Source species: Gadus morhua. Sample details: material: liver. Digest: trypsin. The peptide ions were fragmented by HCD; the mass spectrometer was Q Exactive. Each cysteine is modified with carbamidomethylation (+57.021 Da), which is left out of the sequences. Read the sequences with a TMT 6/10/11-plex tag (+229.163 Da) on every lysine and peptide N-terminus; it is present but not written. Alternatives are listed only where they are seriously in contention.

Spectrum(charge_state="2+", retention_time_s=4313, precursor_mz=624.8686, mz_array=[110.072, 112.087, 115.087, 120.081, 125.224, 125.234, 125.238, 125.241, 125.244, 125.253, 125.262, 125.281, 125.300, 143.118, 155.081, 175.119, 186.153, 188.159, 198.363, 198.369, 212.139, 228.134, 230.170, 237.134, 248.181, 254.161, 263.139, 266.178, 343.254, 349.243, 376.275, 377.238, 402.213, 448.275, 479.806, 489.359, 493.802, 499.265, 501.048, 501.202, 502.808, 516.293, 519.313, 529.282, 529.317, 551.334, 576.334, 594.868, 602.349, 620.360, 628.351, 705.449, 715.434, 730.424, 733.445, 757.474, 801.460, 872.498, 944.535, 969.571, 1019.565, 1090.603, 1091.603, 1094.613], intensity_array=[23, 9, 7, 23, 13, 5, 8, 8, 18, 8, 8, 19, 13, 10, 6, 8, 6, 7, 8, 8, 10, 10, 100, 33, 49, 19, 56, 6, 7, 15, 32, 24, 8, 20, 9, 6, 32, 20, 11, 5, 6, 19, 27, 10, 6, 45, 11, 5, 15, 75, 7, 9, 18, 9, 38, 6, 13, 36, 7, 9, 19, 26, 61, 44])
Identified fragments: R-NH3 immonium = 112.09; F immonium = 120.08; tag ion = 230.17; y2+ = 263.14; a1+ = 349.24; b1+ = 377.24; y3-NH3+ = 402.21; b2+ = 448.28; b7++ = 493.80; y4-NH3+ = 499.27; y4+ = 516.29; b3+ = 519.31; b4-H2O+ = 602.35; b4+ = 620.36; a5+ = 705.45; b5-H2O+ = 715.43; y6+ = 730.42; b5+ = 733.45; y7+ = 801.46; y8+ = 872.50; b7-NH3+ = 969.57
Call: FAATIPRPF (0.99)
Mods: only the fixed ones | Calculated monoisotopic mass: 1247.7229 Da | Intensity explained: 48% | Backbone bonds with an ion: 6 of 8 | Measured neutral mass: 1247.723 Da | Residues whose order the peaks leave open: P6-R7, P8-F9